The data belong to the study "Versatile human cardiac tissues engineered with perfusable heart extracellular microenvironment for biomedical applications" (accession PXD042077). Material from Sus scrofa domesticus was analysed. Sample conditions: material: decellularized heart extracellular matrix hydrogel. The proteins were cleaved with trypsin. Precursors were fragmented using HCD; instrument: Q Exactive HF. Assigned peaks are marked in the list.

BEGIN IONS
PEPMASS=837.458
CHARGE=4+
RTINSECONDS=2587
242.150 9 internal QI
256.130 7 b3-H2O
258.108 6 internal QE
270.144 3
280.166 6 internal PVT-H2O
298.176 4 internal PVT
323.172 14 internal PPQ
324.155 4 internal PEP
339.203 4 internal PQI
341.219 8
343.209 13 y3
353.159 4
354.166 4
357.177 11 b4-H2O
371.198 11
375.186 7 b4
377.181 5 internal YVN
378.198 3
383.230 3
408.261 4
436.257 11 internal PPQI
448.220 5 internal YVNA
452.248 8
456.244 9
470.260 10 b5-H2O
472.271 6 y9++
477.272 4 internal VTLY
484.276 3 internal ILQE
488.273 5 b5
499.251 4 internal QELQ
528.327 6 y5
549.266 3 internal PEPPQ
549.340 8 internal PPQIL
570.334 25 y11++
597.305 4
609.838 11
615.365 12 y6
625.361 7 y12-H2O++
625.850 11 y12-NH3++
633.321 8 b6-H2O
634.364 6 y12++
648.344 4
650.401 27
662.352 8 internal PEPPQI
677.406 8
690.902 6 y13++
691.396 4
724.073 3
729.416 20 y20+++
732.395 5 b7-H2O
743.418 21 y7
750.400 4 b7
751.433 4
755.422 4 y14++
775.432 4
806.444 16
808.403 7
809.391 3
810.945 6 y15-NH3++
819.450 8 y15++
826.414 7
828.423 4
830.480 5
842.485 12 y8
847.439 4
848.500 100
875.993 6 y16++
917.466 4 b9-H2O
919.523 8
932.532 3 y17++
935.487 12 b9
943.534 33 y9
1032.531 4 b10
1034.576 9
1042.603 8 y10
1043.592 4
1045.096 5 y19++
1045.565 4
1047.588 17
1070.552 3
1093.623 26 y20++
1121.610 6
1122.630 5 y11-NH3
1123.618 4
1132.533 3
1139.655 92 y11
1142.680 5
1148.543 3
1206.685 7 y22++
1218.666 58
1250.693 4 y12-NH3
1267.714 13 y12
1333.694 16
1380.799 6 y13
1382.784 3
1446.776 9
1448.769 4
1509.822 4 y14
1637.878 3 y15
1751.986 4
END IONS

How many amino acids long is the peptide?
31 residues.

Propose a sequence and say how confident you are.
SSVTLYVNAPEPPQILQELQPVTVQSGKPAR
Estimated confidence: very high

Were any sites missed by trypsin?
None were missed.